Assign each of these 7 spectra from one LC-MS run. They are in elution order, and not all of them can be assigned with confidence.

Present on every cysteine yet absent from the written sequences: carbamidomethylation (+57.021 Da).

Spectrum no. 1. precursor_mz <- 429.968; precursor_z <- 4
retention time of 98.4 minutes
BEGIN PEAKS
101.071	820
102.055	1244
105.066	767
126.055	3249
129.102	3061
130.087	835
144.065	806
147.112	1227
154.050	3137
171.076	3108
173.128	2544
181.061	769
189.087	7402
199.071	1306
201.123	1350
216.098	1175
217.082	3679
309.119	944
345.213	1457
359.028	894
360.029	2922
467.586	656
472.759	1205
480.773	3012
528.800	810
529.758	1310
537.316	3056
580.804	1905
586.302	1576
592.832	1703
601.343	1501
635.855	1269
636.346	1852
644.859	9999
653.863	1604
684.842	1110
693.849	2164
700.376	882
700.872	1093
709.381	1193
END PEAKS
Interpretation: LSESQLSFRRS(ph)PTK isolated at M+1 (prob. 0.80) or LSESQLS(ph)FRRSPTK isolated at M+1 (prob. 0.15)
Too few site-determining ions to place the modification firmly.
From protein: RNA-binding protein 14 (RBM14, Q96PK6)
Assigned peaks, assuming the first: 644.859 [y(11)-H3PO4^2]; 189.087 [int(SE-CO)]; 217.082 [int(SE)]; 129.102 [y(1)-H2O]; 537.316 [y(9)-H3PO4^2]; 480.773 [y(8)-H3PO4^2]; 173.128 [a(2)]; 693.849 [y(11)^2]; 586.302 [y(9)^2]; 601.343 [y(10)-H3PO4^2]; 345.213 [y(3)]; 201.123 [b(2)]; 529.758 [y(8)^2]; 199.071 [int(SE-H2O)]; 102.055 [immonium E]; 147.112 [y(1)]; 709.381 [y(12)-H3PO4^2]; 216.098 [int(SQ)]; 684.842 [y(11)-H2O^2]; 130.087 [y(1)-NH3]; 101.071 [immonium Q]

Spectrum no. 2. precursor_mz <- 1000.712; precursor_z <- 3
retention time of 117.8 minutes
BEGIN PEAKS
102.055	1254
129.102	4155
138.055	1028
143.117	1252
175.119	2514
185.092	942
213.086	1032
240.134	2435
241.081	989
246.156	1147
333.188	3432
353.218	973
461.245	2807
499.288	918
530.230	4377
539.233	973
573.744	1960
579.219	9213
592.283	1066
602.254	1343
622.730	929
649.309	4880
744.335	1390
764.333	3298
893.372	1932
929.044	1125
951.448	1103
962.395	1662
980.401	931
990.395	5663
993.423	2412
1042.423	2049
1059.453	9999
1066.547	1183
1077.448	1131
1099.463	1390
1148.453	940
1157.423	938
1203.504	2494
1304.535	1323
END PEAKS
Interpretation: EKLQEEGGGS(ph)DEEETGSPS(ph)EDGMQSAR isolated at M+1 (prob. 0.95)
Mods: phosphorylation on S10 and phosphorylation on S19
Formula: C110H177N33O59P2S
Theoretical neutral mass: 2998.1060 Da
From protein: Periodic tryptophan protein 1 homolog (PWP1, Q13610)
Assigned peaks: 1059.453 [y(10)-H3PO4]; 579.219 [y(10)^2]; 649.309 [y(6)]; 530.230 [y(10)-H3PO4^2]; 333.188 [y(3)]; 764.333 [y(7)]; 461.245 [y(4)]; 175.119 [y(1)]; 1203.504 [y(12)-H3PO4]; 240.134 [b(2)-H2O]; 573.744 [y(11)-H3PO4^2]; 893.372 [y(8)]; 962.395 [y(9)-H3PO4]; 602.254 [y(12)-H3PO4^2]; 1304.535 [y(13)-H3PO4]; 102.055 [a(1)]; 246.156 [y(2)]; 592.283 [y(5)]; 353.218 [b(3)-H2O]; 185.092 [int(SP)]; 1157.423 [y(10)]; 622.730 [y(11)^2]; 499.288 [b(4)]

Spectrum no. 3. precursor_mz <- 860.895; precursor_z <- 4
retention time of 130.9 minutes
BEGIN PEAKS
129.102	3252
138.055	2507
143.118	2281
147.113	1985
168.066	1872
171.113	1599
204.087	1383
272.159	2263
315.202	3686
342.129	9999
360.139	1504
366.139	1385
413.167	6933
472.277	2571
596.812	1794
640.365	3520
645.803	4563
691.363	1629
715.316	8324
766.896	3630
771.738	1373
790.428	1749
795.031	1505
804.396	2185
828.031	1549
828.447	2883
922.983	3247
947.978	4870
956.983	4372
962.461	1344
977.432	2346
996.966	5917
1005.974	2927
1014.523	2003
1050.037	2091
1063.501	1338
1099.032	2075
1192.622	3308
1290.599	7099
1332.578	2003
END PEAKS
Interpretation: ARKSSFNVS(ph)DVARPEAAGSPPEEGGCTEGTPAK isolated at M+1 (prob. 0.20) or ARKSS(ph)FNVSDVARPEAAGSPPEEGGCTEGTPAK isolated at M+1 (prob. 0.20) or ARKS(ph)SFNVSDVARPEAAGSPPEEGGCTEGTPAK isolated at M+1 (prob. 0.20)
Too few site-determining ions to place the modification firmly.
Assigned peaks, assuming the first: 715.316 [y(14)^2]; 413.167 [int(PEEG)]; 996.966 [b(19)-H2O^2]; 956.983 [b(19)-H3PO4^2]; 315.202 [y(3)]; 129.102 [y(1)-H2O]; 1005.974 [b(19)^2]; 977.432 [y(10)]; 1332.578 [y(13)]; 147.113 [y(1)]; 795.031 [y(24)^3]; 962.461 [b(18)^2]

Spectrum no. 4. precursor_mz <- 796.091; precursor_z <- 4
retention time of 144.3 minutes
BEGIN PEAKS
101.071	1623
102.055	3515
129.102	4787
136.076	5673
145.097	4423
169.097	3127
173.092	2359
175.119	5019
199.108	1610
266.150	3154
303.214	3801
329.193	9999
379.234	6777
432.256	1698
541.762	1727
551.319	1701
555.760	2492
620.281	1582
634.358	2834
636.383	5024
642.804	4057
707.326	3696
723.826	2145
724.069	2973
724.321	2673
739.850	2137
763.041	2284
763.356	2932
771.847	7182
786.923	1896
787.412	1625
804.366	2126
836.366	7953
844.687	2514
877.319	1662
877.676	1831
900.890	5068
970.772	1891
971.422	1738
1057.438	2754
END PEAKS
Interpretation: TAPPALPTGYDS(ph)EEEEESRPM(ox)SYDEKR isolated at M+1 (prob. 0.60) or TAPPALPTGY(ph)DSEEEEESRPM(ox)SYDEKR isolated at M+1 (prob. 0.20) or TAPPALPT(ph)GYDSEEEEESRPM(ox)SYDEKR isolated at M+1 (prob. 0.10)
Too few site-determining ions to place the modification firmly.
From protein: Bromodomain-containing protein 2 (BRD2, P25440)
Assigned peaks, assuming the first: 836.366 [y(13)^2]; 771.847 [y(12)^2]; 379.234 [int(PPAL)]; 136.076 [immonium Y]; 900.890 [y(14)^2]; 175.119 [y(1)]; 145.097 [a(2)]; 642.804 [y(10)^2]; 303.214 [y(2)]; 707.326 [y(11)^2]; 102.055 [immonium E]; 266.150 [int(APP)]; 169.097 [int(AP)]; 1057.438 [y(17)-H3PO4^2]; 173.092 [b(2)]; 739.850 [y(12)-CH4SO^2]; 804.366 [y(13)-CH4SO^2]; 551.319 [b(6)]; 432.256 [y(3)]; 199.108 [int(PT)]

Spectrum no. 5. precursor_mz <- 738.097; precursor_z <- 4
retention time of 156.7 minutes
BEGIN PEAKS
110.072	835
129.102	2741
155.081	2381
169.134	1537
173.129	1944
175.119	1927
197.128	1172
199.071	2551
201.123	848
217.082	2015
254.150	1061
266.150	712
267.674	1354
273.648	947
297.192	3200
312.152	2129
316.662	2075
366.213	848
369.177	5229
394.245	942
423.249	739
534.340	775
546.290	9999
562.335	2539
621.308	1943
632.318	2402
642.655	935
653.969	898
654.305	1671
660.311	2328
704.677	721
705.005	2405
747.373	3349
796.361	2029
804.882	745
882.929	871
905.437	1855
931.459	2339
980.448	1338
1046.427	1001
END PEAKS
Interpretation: ESIPAKS(ph)PVPGVDPVVSHS(ph)PFDPHHR isolated at M+1 (prob. 0.70) or ESIPAKS(ph)PVPGVDPVVS(ph)HSPFDPHHR isolated at M+1 (prob. 0.20)
Too few site-determining ions to place the modification firmly.
From protein: Nuclear receptor corepressor 1 (NCOR1, O75376)
Assigned peaks, assuming the first: 546.290 [y(4)]; 369.177 [int(PGVD)]; 747.373 [y(13)-H3PO4^2]; 297.192 [int(PAK)]; 199.071 [b(2)-H2O]; 155.081 [int(PG)]; 931.459 [y(17)-H3PO4^2]; 660.311 [int(PAKS(ph)PV)]; 312.152 [b(3)-H2O]; 796.361 [y(13)^2]; 217.082 [b(2)]; 173.129 [int(SI-CO)]; 175.119 [y(1)]; 905.437 [y(7)]; 654.305 [y(17)^3+i]; 169.134 [int(PV-CO)]; 980.448 [y(17)^2]; 197.128 [int(PV)]; 254.150 [int(VPG)]; 273.648 [y(4)^2]; 653.969 [y(17)^3]; 882.929 [y(16)-H3PO4^2]; 201.123 [int(SI)]; 110.072 [immonium H]; 804.882 [y(14)-H3PO4^2]

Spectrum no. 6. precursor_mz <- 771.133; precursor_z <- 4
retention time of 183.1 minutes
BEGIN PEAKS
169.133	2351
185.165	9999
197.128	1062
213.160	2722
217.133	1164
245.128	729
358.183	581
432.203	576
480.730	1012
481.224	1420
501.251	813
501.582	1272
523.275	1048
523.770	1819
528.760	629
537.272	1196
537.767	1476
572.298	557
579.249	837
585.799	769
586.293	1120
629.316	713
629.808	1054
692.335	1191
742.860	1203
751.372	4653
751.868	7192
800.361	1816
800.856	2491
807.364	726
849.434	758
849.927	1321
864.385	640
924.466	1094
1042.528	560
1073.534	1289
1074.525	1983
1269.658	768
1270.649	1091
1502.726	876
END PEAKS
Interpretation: VIPSQEHLNGPLPVPFTN(deam)GEIQKENS(ph)R (prob. 0.50) or VIPSQEHLN(deam)GPLPVPFTNGEIQKENS(ph)R (prob. 0.10)
Assigned peaks, assuming the first: 185.165 [a(2)]; 751.868 [y(13)-H3PO4^2]; 213.160 [b(2)]; 800.856 [y(13)^2]; 169.133 [int(PV-CO)]; 849.927 [y(15)-H3PO4^2]; 692.335 [int(PSQEHL)]; 217.133 [int(PF-CO)]; 197.128 [int(PV)]; 629.808 [y(11)-H3PO4^2]; 1502.726 [y(13)-H3PO4]; 579.249 [int(PSQEH)]; 501.251 [b(9)-NH3^2]; 245.128 [int(PF)]; 358.183 [y(3)-H3PO4]; 1042.528 [y(9)-H3PO4]

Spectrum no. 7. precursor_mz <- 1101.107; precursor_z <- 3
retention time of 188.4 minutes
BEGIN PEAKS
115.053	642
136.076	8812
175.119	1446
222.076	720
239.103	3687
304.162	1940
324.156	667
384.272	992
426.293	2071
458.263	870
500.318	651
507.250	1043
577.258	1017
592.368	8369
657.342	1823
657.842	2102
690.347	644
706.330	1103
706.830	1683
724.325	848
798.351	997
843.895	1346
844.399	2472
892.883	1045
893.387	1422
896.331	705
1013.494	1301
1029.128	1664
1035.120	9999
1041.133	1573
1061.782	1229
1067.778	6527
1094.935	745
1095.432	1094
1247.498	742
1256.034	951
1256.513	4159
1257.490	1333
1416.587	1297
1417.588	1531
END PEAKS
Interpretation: FPS(ph)GNQGGAGPSQGSGGGTGGSVYTEDNDDDLYG isolated at M+1 (prob. 0.40) or FPSGNQGGAGPSQGSGGGTGGS(ph)VYTEDNDDDLYG isolated at M+1 (prob. 0.05)
Too few site-determining ions to place the modification firmly.
Assigned peaks, assuming the first: 136.076 [immonium Y]; 239.103 [y(2)]; 798.351 [b(9)-H3PO4]; 1247.498 [b(13)-H2O]; 896.331 [b(9)]

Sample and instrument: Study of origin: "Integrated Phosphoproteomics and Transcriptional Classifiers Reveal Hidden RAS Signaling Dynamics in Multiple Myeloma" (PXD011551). The analysed material came from Homo sapiens. Phosphoproteomics of human multiple myeloma cell lines to study RAS-related signaling. Here two lines, MM.1S and AMO-1, are profiled in three biological replicates each, label-free. Sample conditions: health: multiple myeloma; strain: MM.1S; extract: phosphopeptide enrichment (Fe3+-IMAC). Protease for the digest: trypsin. Instrument: Q Exactive Plus; fragmentation: HCD.